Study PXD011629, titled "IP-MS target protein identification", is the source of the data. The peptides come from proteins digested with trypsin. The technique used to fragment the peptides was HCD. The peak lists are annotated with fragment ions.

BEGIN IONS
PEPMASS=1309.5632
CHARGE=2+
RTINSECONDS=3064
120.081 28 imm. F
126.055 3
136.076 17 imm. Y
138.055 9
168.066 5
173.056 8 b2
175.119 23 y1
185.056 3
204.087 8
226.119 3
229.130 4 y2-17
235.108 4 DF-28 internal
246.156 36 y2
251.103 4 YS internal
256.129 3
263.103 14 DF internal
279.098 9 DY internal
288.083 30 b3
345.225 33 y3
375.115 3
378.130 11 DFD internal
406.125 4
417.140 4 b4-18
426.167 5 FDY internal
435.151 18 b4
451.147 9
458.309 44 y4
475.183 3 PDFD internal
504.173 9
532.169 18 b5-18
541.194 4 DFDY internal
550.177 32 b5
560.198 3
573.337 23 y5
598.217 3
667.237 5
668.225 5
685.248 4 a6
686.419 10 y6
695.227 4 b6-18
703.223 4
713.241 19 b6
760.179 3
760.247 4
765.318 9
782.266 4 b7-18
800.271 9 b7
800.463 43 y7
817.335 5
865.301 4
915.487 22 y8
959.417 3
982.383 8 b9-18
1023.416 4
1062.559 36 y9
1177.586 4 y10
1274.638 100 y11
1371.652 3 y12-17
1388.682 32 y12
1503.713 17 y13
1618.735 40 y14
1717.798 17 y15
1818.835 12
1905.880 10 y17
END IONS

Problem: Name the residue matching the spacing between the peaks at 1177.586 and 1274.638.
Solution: That is a gap of 97.052, so it matches proline (P) (residue mass 97.053).

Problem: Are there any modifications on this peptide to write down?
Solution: No reportable modification.

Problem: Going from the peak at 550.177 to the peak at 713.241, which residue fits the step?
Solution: The observed gap, 163.064, agrees with the residue mass of tyrosine (Y), 163.063.

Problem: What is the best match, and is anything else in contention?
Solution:
* DGDFDYSTVDDNPDFDNLDIVAR | 0.99

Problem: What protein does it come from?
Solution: Coiled-coil domain-containing protein 97 (CCDC97, Q96F63, Homo sapiens), residues 298 to 320.

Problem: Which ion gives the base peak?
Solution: Assignment for m/z 1274.638: y11, i.e. the last 11 residues (PDFDNLDIVAR), charge 1+.

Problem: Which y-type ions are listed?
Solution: y1, y2, y3, y4, y5, y6, y7, y8, y9, y10, y11, y12, y13, y14, y15 and y17.